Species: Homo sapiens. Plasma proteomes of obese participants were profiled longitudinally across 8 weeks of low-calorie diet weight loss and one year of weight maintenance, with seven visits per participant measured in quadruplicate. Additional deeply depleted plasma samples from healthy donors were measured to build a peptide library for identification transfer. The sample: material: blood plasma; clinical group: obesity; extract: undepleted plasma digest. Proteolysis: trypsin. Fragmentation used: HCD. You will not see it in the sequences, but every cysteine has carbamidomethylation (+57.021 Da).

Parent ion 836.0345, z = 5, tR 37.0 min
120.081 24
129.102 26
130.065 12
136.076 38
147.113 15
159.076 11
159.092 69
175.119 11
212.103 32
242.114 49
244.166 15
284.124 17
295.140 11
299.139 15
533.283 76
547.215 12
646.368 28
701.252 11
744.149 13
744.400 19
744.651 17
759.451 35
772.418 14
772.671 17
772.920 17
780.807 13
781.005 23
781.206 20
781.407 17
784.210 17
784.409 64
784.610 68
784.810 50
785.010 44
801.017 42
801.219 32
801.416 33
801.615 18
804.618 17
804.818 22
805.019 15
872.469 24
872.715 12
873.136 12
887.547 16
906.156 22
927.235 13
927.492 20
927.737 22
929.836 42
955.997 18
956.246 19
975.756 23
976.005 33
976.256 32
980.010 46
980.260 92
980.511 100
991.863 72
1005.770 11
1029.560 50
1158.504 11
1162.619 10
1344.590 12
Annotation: y1 175.119 | y4 533.283 | y5 646.368 | y6 759.451 | y7 887.547 | y20+++ 872.469 | y21+++ 906.156 | y22+++ 929.836 | y23+++ 991.863 | y24+++ 1029.560 | y28+++ 1162.619 | y32^5 784.210 | b2 159.076 | b3-H2O 242.114 | int. PNGYD 547.215 | F immonium 120.081 | Y immonium 136.076 | W immonium 159.092 | y32^5 13C 784.409 | y32^5 13C2 784.610 | y32^5 13C3 784.810
Putative IDs:
1. ASTPNGYDNGIIWATWKTRWYSMKKTTMKIIPFNR (90%)
Modifications: none | Molecular formula: C192H291N51O50S2 | Theoretical neutral mass: 4175.1237 Da | Precursor error: +3.0 ppm | Intensity explained: 44% | Bonds covered: 13 of 34 | From protein: Fibrinogen gamma chain (FGG, P02679) | Order not shown by the fragments: A1-S2, P4-Y7, D8-I11, W16-M28, P32-N34